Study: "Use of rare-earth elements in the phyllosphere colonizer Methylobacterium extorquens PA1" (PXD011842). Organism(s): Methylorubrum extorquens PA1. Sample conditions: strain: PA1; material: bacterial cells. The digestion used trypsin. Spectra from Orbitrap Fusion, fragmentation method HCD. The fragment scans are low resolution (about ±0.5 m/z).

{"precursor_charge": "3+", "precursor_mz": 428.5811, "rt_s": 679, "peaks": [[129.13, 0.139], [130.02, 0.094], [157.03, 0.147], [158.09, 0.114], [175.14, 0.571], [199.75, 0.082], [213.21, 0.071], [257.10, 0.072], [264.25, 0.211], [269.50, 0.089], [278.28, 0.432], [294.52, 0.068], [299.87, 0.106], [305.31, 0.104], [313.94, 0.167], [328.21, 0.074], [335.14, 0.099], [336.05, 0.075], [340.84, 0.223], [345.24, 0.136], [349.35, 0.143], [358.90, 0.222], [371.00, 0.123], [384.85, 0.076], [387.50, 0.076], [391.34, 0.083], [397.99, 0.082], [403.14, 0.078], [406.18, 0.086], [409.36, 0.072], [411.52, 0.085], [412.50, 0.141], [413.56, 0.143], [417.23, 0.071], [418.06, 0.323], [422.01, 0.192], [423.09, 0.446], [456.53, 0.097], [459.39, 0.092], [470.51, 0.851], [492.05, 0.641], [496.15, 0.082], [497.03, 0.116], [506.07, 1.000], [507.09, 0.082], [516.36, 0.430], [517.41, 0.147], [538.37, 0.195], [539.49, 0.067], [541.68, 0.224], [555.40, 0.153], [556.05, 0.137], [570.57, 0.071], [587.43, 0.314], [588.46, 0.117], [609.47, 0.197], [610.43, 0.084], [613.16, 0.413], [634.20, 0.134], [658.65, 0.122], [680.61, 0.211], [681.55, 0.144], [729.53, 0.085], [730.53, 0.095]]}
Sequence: RRLEAAAGNAVR
ID confidence: 99%
Close rivals: nothing close
Molecular formula: C52H94N22O16
Calculated monoisotopic mass: 1282.7218 Da
Backbone bonds with an ion: 7 of 11
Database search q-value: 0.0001
Protein's organism: Methylorubrum extorquens
Neutral mass: 1282.721 Da
Stretches of unproven order: R1-E4
Interpreted peaks: 506.07 b10^2, 470.51 b9^2, 175.14 y1, 278.28 b4^2, 516.36 y5, 587.43 y6, 538.37 b4-NH3, 313.94 b5^2 or b9^3, 555.40 b4 or b11^2, 517.41 y5+i, 413.56 b8^2, 349.35 b6^2, 129.13 a1, 345.24 y3, 588.46 y6+i, 459.39 y4, 729.53 y8, 384.85 b7^2, 328.21 y3-NH3, 409.36 b3-NH3, 294.52 y6^2, 539.49 b4-NH3+i